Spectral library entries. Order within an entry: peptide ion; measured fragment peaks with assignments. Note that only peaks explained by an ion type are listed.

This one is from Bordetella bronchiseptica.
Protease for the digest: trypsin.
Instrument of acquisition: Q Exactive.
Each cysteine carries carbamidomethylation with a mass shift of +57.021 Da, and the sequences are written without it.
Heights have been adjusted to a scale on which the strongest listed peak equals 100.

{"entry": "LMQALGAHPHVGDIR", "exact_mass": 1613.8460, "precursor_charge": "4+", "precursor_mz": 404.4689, "mz_values": [101.071, 104.053, 110.072, 158.093, 175.119, 217.137, 245.133, 266.124, 271.177, 288.203, 460.254, 506.237, 559.318, 696.373, 793.432], "intensity_values": [15, 32, 61, 13, 52, 16, 5, 8, 13, 100, 12, 8, 9, 13, 35], "ann": ["Q immonium", "M immonium", "H immonium", "y1-NH3", "y1", "a2", "b2", "internal GAH", "y2-NH3", "y2", "y4", "internal PHVGD", "y5", "y6", "y7"]}
Certainty: high, 99%

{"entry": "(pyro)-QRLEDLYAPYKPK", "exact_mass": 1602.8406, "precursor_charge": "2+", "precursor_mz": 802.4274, "mz_values": [101.072, 101.108, 102.055, 129.102, 129.112, 130.086, 136.075, 147.113, 226.154, 244.166, 372.258, 389.219, 460.254, 608.272, 625.293, 632.378, 738.379, 901.438, 972.479, 1204.599, 1232.596, 1360.689], "intensity_values": [5, 4, 6, 100, 6, 15, 28, 34, 14, 67, 4, 17, 4, 7, 16, 6, 9, 11, 26, 15, 12, 31], "ann": ["Q immonium", "K immonium", "E immonium", "y1-H2O", "R immonium", "y1-NH3", "Y immonium", "y1", "y2-H2O", "y2", "y3", "internal PYK", "internal APYK", "b5-NH3", "b5", "y5", "b6", "b7", "b8", "a10", "b10", "b11"]}
Certainty: high, 99%